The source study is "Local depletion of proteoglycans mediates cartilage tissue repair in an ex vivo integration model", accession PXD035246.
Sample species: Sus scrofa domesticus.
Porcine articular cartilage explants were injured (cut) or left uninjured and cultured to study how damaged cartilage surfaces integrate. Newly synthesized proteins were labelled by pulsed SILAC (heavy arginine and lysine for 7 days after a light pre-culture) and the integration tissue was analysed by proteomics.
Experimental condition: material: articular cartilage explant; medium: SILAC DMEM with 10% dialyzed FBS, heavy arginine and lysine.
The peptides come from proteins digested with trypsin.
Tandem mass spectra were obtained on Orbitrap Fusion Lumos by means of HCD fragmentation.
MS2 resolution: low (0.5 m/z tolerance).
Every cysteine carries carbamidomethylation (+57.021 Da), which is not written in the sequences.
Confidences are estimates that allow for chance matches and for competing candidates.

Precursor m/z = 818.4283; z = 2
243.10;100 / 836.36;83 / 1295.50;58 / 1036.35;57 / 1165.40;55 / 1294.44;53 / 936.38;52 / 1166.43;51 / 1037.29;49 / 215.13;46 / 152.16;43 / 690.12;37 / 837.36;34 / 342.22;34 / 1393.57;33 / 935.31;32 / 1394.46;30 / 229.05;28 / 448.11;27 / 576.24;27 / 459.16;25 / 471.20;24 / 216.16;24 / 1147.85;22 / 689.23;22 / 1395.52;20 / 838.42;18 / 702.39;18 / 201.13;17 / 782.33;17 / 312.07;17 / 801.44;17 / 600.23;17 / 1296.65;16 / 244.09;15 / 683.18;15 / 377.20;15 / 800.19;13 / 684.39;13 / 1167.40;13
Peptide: LEVEETVFLQATEK
Conf.: high, 99%
Matched intensity: 63%
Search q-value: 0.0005
Precursor neutral mass: 1634.842 Da
Fragment annotation:
243.10;100 b2 / 836.36;83 y7 / 1295.50;58 ? / 1036.35;57 y9 / 1165.40;55 y10 / 1294.44;53 y11 / 936.38;52 ? / 1166.43;51 y10+i / 1037.29;49 ? / 215.13;46 a2 / 152.16;43 ? / 690.12;37 ? / 837.36;34 y7+i / 342.22;34 b3 / 1393.57;33 y12 / 935.31;32 y8 / 1394.46;30 y12+i / 229.05;28 ? / 448.11;27 y4 / 576.24;27 y5 / 459.16;25 y8-18^2 / 471.20;24 b4 / 216.16;24 ? / 1147.85;22 ? / 689.23;22 y6 / 1395.52;20 ? / 838.42;18 ? / 702.39;18 ? / 201.13;17 ? / 782.33;17 b7-18 / 312.07;17 ? / 801.44;17 ? / 600.23;17 b5 / 1296.65;16 ? / 244.09;15 ? / 683.18;15 b6-18 / 377.20;15 y3 / 800.19;13 b7 / 684.39;13 ? / 1167.40;13 ?